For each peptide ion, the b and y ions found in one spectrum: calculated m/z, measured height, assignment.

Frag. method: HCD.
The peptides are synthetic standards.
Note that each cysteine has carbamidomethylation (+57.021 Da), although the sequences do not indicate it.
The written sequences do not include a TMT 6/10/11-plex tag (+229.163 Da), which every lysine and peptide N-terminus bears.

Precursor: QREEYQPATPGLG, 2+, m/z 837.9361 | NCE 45
189.1234 39 y2
246.1448 19 y3
343.1976 63 y4
358.2288 49 b1
444.2453 6 y5
514.3299 19 b2
532.2722 100 b6^2+
580.7985 30 b7^2+
643.3725 12 b3
772.4151 44 b4
935.4784 42 b5
1063.5370 27 b6
1160.5897 3 b7

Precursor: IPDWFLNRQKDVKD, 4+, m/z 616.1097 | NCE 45
343.2543 100 b1
440.3070 3 b2
491.3027 15 y2
531.8316 5 y5^2+
555.3340 94 b3
574.3419 3 y10^3+
590.3711 34 y3
595.8609 8 y6^2+
624.6893 9 b11^3+
636.3585 23 b8^2+
674.7106 3 y12^3+
705.3980 9 y4
707.0615 15 y13^3+
730.9329 3 y8^2+
741.4133 24 b4
787.4749 4 y9^2+
888.4817 12 b5
954.0488 5 y11^2+
1011.5623 4 y12^2+
1060.0886 4 y13^2+

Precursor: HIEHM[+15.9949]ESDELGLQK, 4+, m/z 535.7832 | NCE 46
252.6708 2 y2^2+
305.1815 4 b3^2+
367.2291 42 b1
373.7110 84 b4^2+
376.2757 100 y1
447.2287 24 b5^2+
480.3132 28 b2
504.3343 80 y2
511.7500 15 b6^2+
546.2661 5 b12^3+
555.2660 6 b7^2+
609.3558 84 b3
612.7795 28 b8^2+
617.4184 7 y3
674.4398 10 y4
677.3008 7 b9^2+
746.4147 32 b4
893.4501 1 b5

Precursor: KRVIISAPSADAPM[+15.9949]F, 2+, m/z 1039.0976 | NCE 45
166.0863 17 y1
313.1216 98 y2
410.1744 89 y3
587.4281 58 b1
613.9211 42 b7^2+
662.4474 12 b8^2+
705.9635 37 b9^2+
741.4821 17 b10^2+
743.5292 37 b2
798.9955 100 b11^2+
842.5977 12 b3
955.6817 12 b4
1068.7657 9 b5
1155.7977 18 b6
1226.8348 14 b7
1596.9838 55 b11

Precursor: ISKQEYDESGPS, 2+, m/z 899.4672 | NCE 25
203.1026 16 y2
260.1241 5 y3
343.2543 11 b1
347.1561 4 y4
430.2863 2 b2
476.1987 2 y5
591.2256 2 y6
604.3580 10 b6^2+
661.8715 100 b7^2+
726.3928 55 b8^2+
754.2890 2 y7
769.9088 60 b9^2+
787.5442 3 b3
798.4195 77 b10^2+
846.9459 16 b11^2+
915.6028 2 b4
1011.3901 1 y9
1044.6454 3 b5
1207.7087 2 b6
1322.7356 3 b7
1368.6481 1 y10
1451.7782 3 b8
1455.6801 5 y11
1538.8103 1 b9
1595.8317 3 b10

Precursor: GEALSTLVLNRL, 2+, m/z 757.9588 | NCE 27
287.1917 10 b1
402.2459 10 y3
416.2343 50 b2
487.2714 10 b3
515.3300 10 y4
600.3555 30 b4
614.3984 10 y5
687.3875 10 b5
692.4115 100 b11^2+
788.4351 20 b6
901.5192 20 b7
915.5622 20 y8
1000.5876 30 b8
1028.6462 10 y9
1099.6833 20 y10

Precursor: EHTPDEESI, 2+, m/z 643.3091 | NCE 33
132.1019 9 y1
219.1339 28 y2
348.1765 1 y3
359.2128 8 b1
405.2032 30 b5^2+
469.7245 63 b6^2+
496.2717 31 b2
534.2458 100 b7^2+
577.7618 46 b8^2+
597.3194 80 b3
689.2988 16 y6
790.3465 4 y7
809.3991 14 b5
938.4417 14 b6
1067.4843 14 b7
1154.5164 2 b8

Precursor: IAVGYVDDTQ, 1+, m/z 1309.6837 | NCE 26
248.1241 1 y2
343.2543 19 b1
414.2914 28 b2
478.1780 2 y4
513.3598 49 b3
570.3813 21 b4
577.2464 2 y5
733.4446 46 b5
740.3098 2 y6
797.3312 4 y7
832.5130 49 b6
896.3996 5 y8
947.5400 65 b7
967.4367 13 y9
1062.5669 100 b8
1163.6146 42 b9